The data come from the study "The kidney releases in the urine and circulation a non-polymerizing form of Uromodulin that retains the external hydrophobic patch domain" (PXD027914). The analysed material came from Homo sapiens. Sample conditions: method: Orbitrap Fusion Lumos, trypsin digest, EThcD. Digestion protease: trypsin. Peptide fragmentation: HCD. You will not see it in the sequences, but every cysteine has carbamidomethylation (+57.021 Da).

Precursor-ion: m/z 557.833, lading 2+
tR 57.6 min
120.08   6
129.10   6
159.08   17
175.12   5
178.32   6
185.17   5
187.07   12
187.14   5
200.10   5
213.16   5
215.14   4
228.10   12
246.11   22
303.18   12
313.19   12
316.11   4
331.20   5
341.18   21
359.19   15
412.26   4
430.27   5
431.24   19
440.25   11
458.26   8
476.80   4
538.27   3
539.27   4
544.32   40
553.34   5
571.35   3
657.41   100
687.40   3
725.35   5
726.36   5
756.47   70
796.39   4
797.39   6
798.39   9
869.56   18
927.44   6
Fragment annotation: 159.08 (int. GT) | 175.12 (y1) | 185.17 (int. LV-CO) | 187.14 (int. TL-CO) | 213.16 (int. LV) | 215.14 (int. TL) | 228.10 (b3-H2O) | 246.11 (b3) | 303.18 (y3) | 331.20 (a4) | 341.18 (b4-H2O) | 359.19 (b4) | 412.26 (int. LLQG) | 430.27 (a5) | 431.24 (y4) | 440.25 (b5-H2O) | 458.26 (b5) | 476.80 (y9-H2O^2) | 544.32 (y5) | 553.34 (b6-H2O) | 571.35 (b6) | 657.41 (y6) | 756.47 (y7) | 869.56 (y8)
Peptide matches:
* SGTLVLLQGAR [confident, 99%]
Modified residues: none
Explained intensity: 81%
Organism: Homo sapiens
Measured neutral mass: 1113.651 Da
Order taken from the database: S1-T3, G9-A10